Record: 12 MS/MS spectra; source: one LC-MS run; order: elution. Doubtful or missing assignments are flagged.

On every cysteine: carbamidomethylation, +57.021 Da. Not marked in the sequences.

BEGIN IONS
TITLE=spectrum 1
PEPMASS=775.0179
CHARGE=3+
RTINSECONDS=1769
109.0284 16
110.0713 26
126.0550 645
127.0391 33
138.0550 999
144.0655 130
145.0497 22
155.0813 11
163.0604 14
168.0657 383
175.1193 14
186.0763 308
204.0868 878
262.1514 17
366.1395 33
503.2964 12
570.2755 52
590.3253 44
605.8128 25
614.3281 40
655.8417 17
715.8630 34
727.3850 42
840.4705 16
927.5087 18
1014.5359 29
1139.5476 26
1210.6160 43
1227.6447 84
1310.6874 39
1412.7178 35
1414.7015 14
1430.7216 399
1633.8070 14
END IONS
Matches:
#1 VN[+1095.3966]SSLHSQISR, probable
Mass error: -0.6 ppm | Share of listed intensity explained: 78% | Protein's organism: Mus musculus | Observed mass: 2322.032 Da
Matched peaks: y1 +R 175.1193, y2 +S 262.1514, y4 +QI 503.2964, y5 +S 590.3253, y6 +H 727.3850, y7 +L 840.4705, y8 +S 927.5087, y9 +S 1014.5359, oxonium HexNAc fragment 138.0550, oxonium HexNAc fragment 144.0655, oxonium HexNAc-2H2O 168.0657, oxonium HexNAc-H2O 186.0763, oxonium HexNAc 204.0868, oxonium HexHexNAc 366.1395, Y0++ 614.3281, Y1++ 715.8630, Y0 1227.6447, Y1 1430.7216, Y2 1633.8070, H immonium 110.0713

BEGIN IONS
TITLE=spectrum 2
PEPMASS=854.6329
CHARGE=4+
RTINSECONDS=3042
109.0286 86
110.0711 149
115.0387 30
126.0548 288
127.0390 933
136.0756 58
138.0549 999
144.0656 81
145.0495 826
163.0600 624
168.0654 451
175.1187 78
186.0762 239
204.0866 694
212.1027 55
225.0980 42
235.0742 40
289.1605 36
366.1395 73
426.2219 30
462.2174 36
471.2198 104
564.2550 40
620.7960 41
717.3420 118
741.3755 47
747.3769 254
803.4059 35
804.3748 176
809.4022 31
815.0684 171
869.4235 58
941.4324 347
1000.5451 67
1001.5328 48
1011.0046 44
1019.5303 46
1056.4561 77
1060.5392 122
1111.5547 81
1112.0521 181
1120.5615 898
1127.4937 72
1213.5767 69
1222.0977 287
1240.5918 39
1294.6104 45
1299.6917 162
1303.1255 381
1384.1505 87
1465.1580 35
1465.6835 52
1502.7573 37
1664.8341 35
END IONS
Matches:
#1 ARN[+1378.4757]ISGVVLADHSGSFHNR, probable
Mass error: -0.9 ppm | Share of listed intensity explained: 60% | Protein's organism: Mus musculus | Observed mass: 3414.502 Da
Matched peaks: y1 +R 175.1187, y2 +N 289.1605, y3 +H 426.2219, y6 +GSF 717.3420, y7 +S 804.3748, y8 +H 941.4324, y8++ 471.2198, y9 +D 1056.4561, y10 +A 1127.4937, y10++ 564.2550, y11 +L 1240.5918, y11++ 620.7960, y8-H2O++ 462.2174, oxonium HexNAc fragment 138.0549, oxonium HexNAc fragment 144.0656, oxonium HexNAc-2H2O 168.0654, oxonium HexNAc-H2O 186.0762, oxonium HexNAc 204.0866, oxonium HexHexNAc 366.1395, Y1+++ 747.3769, Y2+++ 815.0684, Y1++ 1120.5615, Y2++ 1222.0977, Y3++ 1303.1255, Y4++ 1384.1505, Y5++ 1465.1580, HS internal 225.0980, H immonium 110.0711

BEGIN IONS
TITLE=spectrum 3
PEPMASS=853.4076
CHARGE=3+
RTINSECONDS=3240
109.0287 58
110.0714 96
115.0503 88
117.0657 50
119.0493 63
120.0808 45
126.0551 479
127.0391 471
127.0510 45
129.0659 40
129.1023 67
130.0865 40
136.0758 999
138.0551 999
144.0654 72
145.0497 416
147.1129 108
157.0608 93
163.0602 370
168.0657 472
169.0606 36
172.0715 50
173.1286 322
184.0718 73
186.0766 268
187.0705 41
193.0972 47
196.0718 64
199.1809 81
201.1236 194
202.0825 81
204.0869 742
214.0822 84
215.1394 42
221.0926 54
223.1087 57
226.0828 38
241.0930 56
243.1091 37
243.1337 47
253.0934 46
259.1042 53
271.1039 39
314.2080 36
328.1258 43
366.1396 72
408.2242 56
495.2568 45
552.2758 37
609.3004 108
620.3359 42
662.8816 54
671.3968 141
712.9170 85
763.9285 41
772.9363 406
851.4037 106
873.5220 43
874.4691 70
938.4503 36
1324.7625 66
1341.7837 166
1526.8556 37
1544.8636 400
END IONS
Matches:
#1 LLN[+1216.4229]QTLRENLK, probable
Mass error: +0.2 ppm | Share of listed intensity explained: 44% | Protein's organism: Mus musculus | Observed mass: 2557.201 Da
Matched peaks: y1 +K 147.1129, y7 873.5220, y1-H2O 129.1023, y1-NH3 130.0865, a2 199.1809, oxonium HexNAc fragment 138.0551, oxonium HexNAc fragment 144.0654, oxonium HexNAc-2H2O 168.0657, oxonium HexNAc-H2O 186.0766, oxonium HexNAc 204.0869, oxonium HexHexNAc 366.1396, Y0++ 671.3968, Y1++ 772.9363, Y2++ 874.4691, Y0 1341.7837, Y1 1544.8636, TL internal 215.1394, NQ internal 243.1091

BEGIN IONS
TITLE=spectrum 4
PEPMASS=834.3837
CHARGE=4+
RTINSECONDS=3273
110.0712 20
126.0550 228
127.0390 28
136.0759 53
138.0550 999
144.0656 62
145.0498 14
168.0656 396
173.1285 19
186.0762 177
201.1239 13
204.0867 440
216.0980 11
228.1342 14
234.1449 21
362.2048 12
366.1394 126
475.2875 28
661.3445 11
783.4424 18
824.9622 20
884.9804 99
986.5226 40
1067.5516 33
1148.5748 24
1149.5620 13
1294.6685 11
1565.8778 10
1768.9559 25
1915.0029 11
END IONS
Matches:
#1 LHRLN[+1768.6395]ASIADLQSK, probable
Mass error: -0.7 ppm | Share of listed intensity explained: 88% | Observed mass: 3333.506 Da
Matched peaks: y2 +SK 234.1449, y3 +Q 362.2048, y4 +L 475.2875, y6 +AD 661.3445, oxonium HexNAc fragment 138.0550, oxonium HexNAc fragment 144.0656, oxonium HexNAc-2H2O 168.0656, oxonium HexNAc-H2O 186.0762, oxonium HexNAc 204.0867, oxonium HexHexNAc 366.1394, Y0++ 783.4424, Y1++ 884.9804, Y2++ 986.5226, Y3++ 1067.5516, Y4++ 1148.5748, Y0 1565.8778, Y1 1768.9559, Y1+Fuc 1915.0029, SI-CO internal 173.1285, SI internal 201.1239, QS internal 216.0980, LN internal 228.1342, H immonium 110.0712

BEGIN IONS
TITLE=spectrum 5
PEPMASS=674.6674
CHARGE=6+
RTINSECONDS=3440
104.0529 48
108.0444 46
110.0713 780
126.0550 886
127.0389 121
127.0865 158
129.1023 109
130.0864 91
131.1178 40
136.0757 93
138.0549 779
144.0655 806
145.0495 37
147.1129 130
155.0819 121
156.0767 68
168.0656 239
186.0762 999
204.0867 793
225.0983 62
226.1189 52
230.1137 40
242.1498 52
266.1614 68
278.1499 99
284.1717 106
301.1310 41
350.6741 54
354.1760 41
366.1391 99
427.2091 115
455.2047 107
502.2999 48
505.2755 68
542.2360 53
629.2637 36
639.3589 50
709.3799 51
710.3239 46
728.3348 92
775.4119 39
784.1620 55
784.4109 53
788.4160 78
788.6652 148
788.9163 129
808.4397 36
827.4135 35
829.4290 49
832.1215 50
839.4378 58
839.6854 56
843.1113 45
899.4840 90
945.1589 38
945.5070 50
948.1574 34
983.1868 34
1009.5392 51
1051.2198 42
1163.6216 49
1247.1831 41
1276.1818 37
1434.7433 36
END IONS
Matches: no confident match
Observed mass: 4041.961 Da

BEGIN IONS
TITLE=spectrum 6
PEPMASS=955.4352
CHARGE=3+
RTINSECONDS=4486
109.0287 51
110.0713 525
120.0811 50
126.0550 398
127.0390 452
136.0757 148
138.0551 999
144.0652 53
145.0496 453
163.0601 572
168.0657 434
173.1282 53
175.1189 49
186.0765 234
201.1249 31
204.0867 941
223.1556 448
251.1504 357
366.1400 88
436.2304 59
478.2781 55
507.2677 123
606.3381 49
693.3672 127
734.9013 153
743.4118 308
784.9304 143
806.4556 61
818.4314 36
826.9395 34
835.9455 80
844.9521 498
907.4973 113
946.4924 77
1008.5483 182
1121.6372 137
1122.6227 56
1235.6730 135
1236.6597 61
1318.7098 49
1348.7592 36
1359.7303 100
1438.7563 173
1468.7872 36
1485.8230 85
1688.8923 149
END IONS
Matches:
#1 HIN[+1378.4757]LTTLSVAGGFR, probable
Mass error: -0.7 ppm | Share of listed intensity explained: 68% | Protein's organism: Mus musculus | Observed mass: 2863.284 Da
Matched peaks: y1 +R 175.1189, y4 +GGF 436.2304, y5 +A 507.2677, y6 +V 606.3381, y7 +S 693.3672, y8 +L 806.4556, y9 +T 907.4973, y10 +T 1008.5483, y11 +L 1121.6372, y12 +N 1235.6730, y13 +I 1348.7592, b2 +HI 251.1504, b4 +NL 478.2781, a2 223.1556, oxonium HexNAc fragment 138.0551, oxonium HexNAc fragment 144.0652, oxonium HexNAc-2H2O 168.0657, oxonium HexNAc-H2O 186.0765, oxonium HexNAc 204.0867, oxonium HexHexNAc 366.1400, Y0++ 743.4118, Y1++ 844.9521, Y2++ 946.4924, Y0 1485.8230, Y1 1688.8923, LS-CO internal 173.1282, LS internal 201.1249, H immonium 110.0713, F immonium 120.0811

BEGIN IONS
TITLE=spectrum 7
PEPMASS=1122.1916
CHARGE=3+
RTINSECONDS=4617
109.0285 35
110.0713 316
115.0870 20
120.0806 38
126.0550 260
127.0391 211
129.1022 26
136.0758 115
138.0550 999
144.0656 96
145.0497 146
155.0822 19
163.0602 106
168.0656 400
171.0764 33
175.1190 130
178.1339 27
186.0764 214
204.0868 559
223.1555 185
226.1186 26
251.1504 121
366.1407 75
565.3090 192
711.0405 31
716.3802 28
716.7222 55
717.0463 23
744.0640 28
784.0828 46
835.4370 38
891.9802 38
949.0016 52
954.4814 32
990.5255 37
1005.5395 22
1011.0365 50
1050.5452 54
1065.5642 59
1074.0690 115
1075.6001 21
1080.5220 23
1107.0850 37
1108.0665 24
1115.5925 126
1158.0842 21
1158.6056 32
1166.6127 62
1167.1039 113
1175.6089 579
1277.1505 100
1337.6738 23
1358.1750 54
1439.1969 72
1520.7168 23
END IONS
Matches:
#1 HIN[+1216.4229]LTTLSVAGGFRDYQVR picked at isotope +1, probable
Share of listed intensity explained: 72% | Protein's organism: Mus musculus | Observed mass: 3363.553 Da (M+1 peak)
Matched peaks: y1 +R 175.1190, y4 +YQV 565.3090, y15++ 835.4370, y16++ +L 891.9802, y17++ +N 949.0016, y18++ +I 1005.5395, b2 +HI 251.1504, y9-NH3 1080.5220, a2 223.1555, oxonium HexNAc fragment 138.0550, oxonium HexNAc fragment 144.0656, oxonium HexNAc-2H2O 168.0656, oxonium HexNAc-H2O 186.0764, oxonium HexNAc 204.0868, oxonium HexHexNAc 366.1407, Y0+++ 716.3802, Y1+++ 784.0828, Y0++ 1074.0690, Y1++ 1175.6089, Y2++ 1277.1505, Y3++ 1358.1750, Y4++ 1439.1969, H immonium 110.0713, F immonium 120.0806, Y immonium 136.0758

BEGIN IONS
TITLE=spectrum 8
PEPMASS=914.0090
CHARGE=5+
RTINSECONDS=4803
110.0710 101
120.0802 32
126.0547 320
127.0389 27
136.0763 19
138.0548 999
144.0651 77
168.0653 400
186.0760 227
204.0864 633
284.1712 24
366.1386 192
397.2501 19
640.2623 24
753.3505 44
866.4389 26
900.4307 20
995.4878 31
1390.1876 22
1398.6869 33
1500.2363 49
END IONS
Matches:
#1 GDTHTQILEGLQFNLTQTSEADIHK, glycosylated (about 1769 Da of glycan, composition uncertain), taking the precursor as the M+1 isotope peak, probable
Observed mass: 4565.009 Da
Matched peaks: y2 +HK 284.1712, y3 +I 397.2501, y8 900.4307, b6 640.2623, b7 +I 753.3505, b8 +L 866.4389, b9 +E 995.4878, oxonium HexNAc fragment 138.0548, oxonium HexNAc fragment 144.0651, oxonium HexNAc-2H2O 168.0653, oxonium HexNAc-H2O 186.0760, oxonium HexNAc 204.0864, oxonium HexHexNAc 366.1386, Y0++ 1398.6869, Y1++ 1500.2363, H immonium 110.0710, F immonium 120.0802

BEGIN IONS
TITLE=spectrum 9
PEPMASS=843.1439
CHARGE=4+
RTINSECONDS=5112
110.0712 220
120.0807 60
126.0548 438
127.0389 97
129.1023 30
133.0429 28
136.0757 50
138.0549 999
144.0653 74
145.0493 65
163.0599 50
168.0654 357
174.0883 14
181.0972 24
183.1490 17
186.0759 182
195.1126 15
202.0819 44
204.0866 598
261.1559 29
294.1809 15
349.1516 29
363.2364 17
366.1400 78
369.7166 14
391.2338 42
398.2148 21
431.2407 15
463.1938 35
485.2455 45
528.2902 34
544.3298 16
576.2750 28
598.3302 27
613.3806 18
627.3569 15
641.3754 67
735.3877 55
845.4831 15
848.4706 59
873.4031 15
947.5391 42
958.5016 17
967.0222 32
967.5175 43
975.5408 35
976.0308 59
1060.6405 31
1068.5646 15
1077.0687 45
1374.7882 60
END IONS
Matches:
#1 NSFN[+1419.5022]ISNLLVLHLSHNK, probable
Mass error: -1.2 ppm | Share of listed intensity explained: 72% | Protein's organism: Mus musculus | Observed mass: 3368.546 Da
Matched peaks: y2 +NK 261.1559, y3 +H 398.2148, y4 +S 485.2455, y5 +L 598.3302, y6 +H 735.3877, y7 +L 848.4706, y8 +V 947.5391, y12 1374.7882, b2 +NS 202.0819, b3 +F 349.1516, b4 +N 463.1938, b5 +I 576.2750, y1-H2O 129.1023, b8-NH3 873.4031, a2 174.0883, oxonium HexNAc fragment 138.0549, oxonium HexNAc fragment 144.0653, oxonium HexNAc-2H2O 168.0654, oxonium HexNAc-H2O 186.0759, oxonium HexNAc 204.0866, oxonium HexHexNAc 366.1400, Y0++ 975.5408, Y1++ 1077.0687, H immonium 110.0712, F immonium 120.0807

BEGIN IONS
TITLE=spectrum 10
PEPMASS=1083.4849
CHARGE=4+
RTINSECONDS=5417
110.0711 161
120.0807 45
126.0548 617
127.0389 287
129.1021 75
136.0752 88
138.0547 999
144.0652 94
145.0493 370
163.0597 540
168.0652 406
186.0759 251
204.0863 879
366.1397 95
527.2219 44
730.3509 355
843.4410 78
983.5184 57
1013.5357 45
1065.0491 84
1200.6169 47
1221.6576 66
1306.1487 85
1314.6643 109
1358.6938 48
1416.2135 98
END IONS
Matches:
#1 NN[+1702.5813]GTLYAYIFLHHAGILPWQDGK, probable
Mass error: +0.2 ppm | Share of listed intensity explained: 67% | Protein's organism: Mus musculus | Observed mass: 4329.910 Da
Matched peaks: y6 730.3509, y7 +L 843.4410, y9 +GI 1013.5357, y12 +HHA 1358.6938, y17++ 983.5184, y18++ +Y 1065.0491, y21++ +GTL 1200.6169, y1-H2O 129.1021, oxonium HexNAc fragment 138.0547, oxonium HexNAc fragment 144.0652, oxonium HexNAc-2H2O 168.0652, oxonium HexNAc-H2O 186.0759, oxonium HexNAc 204.0863, oxonium HexHexNAc 366.1397, Y0++ 1314.6643, Y1++ 1416.2135, PWQD internal 527.2219, H immonium 110.0711, F immonium 120.0807, Y immonium 136.0752

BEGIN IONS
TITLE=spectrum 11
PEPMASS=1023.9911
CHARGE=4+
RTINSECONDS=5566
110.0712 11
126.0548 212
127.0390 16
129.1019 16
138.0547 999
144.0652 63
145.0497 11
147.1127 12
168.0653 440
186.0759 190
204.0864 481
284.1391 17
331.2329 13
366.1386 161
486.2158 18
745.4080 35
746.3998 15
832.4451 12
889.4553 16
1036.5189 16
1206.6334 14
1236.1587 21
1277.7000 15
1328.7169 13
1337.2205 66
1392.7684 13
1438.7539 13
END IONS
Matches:
#1 VPGLN[+1622.5816]RTQLVSVGIFGSPWMALK, probable
Mass error: -0.7 ppm | Share of listed intensity explained: 89% | Protein's organism: Mus musculus | Observed mass: 4091.935 Da
Matched peaks: y1 +K 147.1127, y3 +AL 331.2329, y6 +PWM 745.4080, y7 +S 832.4451, y8 +G 889.4553, y9 +F 1036.5189, y11 +GI 1206.6334, y14++ +VSV 746.3998, y1-H2O 129.1019, oxonium HexNAc fragment 138.0547, oxonium HexNAc fragment 144.0652, oxonium HexNAc-2H2O 168.0653, oxonium HexNAc-H2O 186.0759, oxonium HexNAc 204.0864, oxonium HexHexNAc 366.1386, Y1++ 1337.2205, Y2++ 1438.7539, PW internal 284.1391, PWMA internal 486.2158

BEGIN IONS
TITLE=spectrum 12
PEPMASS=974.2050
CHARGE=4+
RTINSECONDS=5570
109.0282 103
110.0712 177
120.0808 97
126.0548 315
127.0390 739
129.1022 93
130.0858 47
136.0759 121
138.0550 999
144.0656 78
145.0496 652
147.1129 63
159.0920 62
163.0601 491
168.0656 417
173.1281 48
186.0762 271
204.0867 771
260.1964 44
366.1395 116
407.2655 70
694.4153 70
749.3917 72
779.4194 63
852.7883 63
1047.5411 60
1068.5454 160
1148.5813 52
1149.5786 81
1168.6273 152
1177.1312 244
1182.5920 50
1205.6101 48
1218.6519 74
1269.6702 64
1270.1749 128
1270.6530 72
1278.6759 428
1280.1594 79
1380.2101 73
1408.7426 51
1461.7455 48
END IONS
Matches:
#1 WPERLSALDNLLN[+1540.5285]HSSIFLK, probable
Mass error: +0.9 ppm | Share of listed intensity explained: 56% | Protein's organism: Mus musculus | Observed mass: 3892.791 Da
Matched peaks: y1 +K 147.1129, y2 +L 260.1964, y3 +F 407.2655, y6 +SSI 694.4153, b9 1068.5454, b10 +N 1182.5920, b18++ 1047.5411, y1-H2O 129.1022, y1-NH3 130.0858, oxonium HexNAc fragment 138.0550, oxonium HexNAc fragment 144.0656, oxonium HexNAc-2H2O 168.0656, oxonium HexNAc-H2O 186.0762, oxonium HexNAc 204.0867, oxonium HexHexNAc 366.1395, Y1+++ 852.7883, Y0++ 1177.1312, Y1++ 1278.6759, Y2++ 1380.2101, H immonium 110.0712, F immonium 120.0808, W immonium 159.0920

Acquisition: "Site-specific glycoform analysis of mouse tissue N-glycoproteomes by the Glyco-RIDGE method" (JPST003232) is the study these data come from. The sample was sourced from Mus musculus. Digestion enzyme: trypsin. MS instrument: LTQ Orbitrap Velos.